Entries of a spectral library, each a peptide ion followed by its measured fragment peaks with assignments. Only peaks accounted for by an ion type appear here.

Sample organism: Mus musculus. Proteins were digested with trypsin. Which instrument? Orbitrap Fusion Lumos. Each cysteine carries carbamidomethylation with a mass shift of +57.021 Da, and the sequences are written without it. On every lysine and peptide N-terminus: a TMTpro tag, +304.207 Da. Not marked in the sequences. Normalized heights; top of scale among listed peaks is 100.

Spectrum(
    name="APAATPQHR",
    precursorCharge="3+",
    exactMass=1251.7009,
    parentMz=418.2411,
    x=np.array([110.071, 112.087, 141.102, 158.092, 169.097, 175.119, 226.118, 295.151, 305.214, 312.177, 348.256, 363.177, 376.251, 423.209, 440.235, 473.303, 516.345, 520.261, 537.288, 544.340, 587.382, 615.377, 638.336, 691.360, 709.372, 762.398, 780.408]),
    int=np.array([38, 3, 5, 7, 4, 37, 4, 11, 24, 13, 15, 5, 100, 5, 15, 5, 15, 8, 59, 54, 6, 15, 6, 4, 7, 2, 3]),
    assignment=["immonium H", "immonium R-NH3", "internal-PA-CO", "y1-NH3", "internal-PA", "y1", "internal-PQ", "y2-NH3", "intact tag", "y2", "a1", "internal-PQH", "b1", "y3-NH3", "y3", "b2", "a3", "y4-NH3", "y4", "b3", "a4", "b4", "y5", "y6-H2O", "y6", "y7-H2O", "y7"]
)
Confidence: 99%

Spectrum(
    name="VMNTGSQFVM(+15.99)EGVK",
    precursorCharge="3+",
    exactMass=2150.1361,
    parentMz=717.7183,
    x=np.array([120.080, 198.087, 216.097, 249.089, 259.074, 277.084, 305.214, 334.106, 376.287, 404.282, 451.319, 535.322, 550.387, 607.409, 649.365, 722.416, 732.402, 736.451, 750.412, 789.423, 807.434, 819.487, 866.472, 876.454, 883.487, 894.466, 918.555, 1004.511, 1022.523, 1141.597, 1151.582, 1169.592]),
    int=np.array([30, 6, 5, 4, 5, 9, 28, 6, 13, 46, 100, 29, 24, 41, 46, 4, 22, 26, 28, 25, 23, 22, 5, 16, 8, 17, 7, 16, 35, 8, 4, 24]),
    assignment=["immonium F", "internal-NT-H2O", "internal-NT", "internal-M(+15.99)E-CO", "internal-M(+15.99)E-H2O", "internal-M(+15.99)E", "intact tag", "internal-M(+15.99)EG", "a1", "b1", "y1", "b2", "y2", "y3", "b3", "a4", "b4-H2O", "y4", "b4", "b5-H2O", "b5", "y5-CH4SO", "a6", "b6-H2O", "y5", "b6", "y6-CH4SO", "b7-H2O", "b7", "a8", "b8-H2O", "b8"]
)
Confidence: 99%